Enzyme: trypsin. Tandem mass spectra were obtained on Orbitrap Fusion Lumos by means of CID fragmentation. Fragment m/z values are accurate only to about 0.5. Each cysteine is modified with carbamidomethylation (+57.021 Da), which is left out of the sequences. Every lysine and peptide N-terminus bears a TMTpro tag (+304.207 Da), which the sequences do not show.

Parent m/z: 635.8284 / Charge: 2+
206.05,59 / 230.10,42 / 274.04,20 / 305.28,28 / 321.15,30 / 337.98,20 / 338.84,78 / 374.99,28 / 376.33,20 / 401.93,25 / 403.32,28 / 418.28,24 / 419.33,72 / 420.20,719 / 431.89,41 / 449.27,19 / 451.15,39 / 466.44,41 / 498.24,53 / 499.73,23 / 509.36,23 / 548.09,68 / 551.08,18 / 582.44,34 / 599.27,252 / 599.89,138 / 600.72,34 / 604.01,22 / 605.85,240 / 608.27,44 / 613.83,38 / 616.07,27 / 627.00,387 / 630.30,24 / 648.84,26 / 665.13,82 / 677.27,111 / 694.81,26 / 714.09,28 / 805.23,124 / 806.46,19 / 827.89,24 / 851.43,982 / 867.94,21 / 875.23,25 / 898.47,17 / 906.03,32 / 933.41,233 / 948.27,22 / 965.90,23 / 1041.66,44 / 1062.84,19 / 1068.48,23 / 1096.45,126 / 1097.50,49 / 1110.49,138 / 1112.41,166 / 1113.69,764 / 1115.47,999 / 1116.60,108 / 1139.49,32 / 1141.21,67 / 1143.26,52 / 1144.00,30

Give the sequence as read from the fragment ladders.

Precursor at m/z 635.8284 and 2+, hence neutral mass 1269.642 Da.

Starting from water plus a proton (19.018), the y series reads from the C-terminus:
y2 337.98: +318.96 = a mass that would fit R + Y
y(n) 665.13: +327.15 = a gap that this step does not resolve
y(n) 851.43: +186.30 = W
Between the last y ion and the whole peptide (MH+): 419.22 = D with the terminal +304.21

In the b series, reading runs from the N-terminus and begins at a proton (1.007):
b1 420.20: +419.19 = D with the terminal +304.21
b3 677.27: +257.07 = a mass that would fit A + W, or C(+57.02) + P, or E + Q, or R + T
b4 805.23: +127.96 = Q
b5 933.41: +128.18 = Q
b6 1096.45: +163.04 = Y
Taking water and the last b ion from MH+ leaves 156.19 = R

The complement of y 665.13 lies 70.74 from b 677.27: A

Matched peptide: DWAQQYR. Calculated mass: 1269.643 Da.

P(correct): 0.95
What each peak is:
851.43 y6
420.20 b1
627.00 precursor-18^2+
933.41 b5
1096.45 b6
805.23 b4
677.27 b3
665.13 y5
1097.50 b6 M+1
321.15 y2-17
1068.48 a6
337.98 y2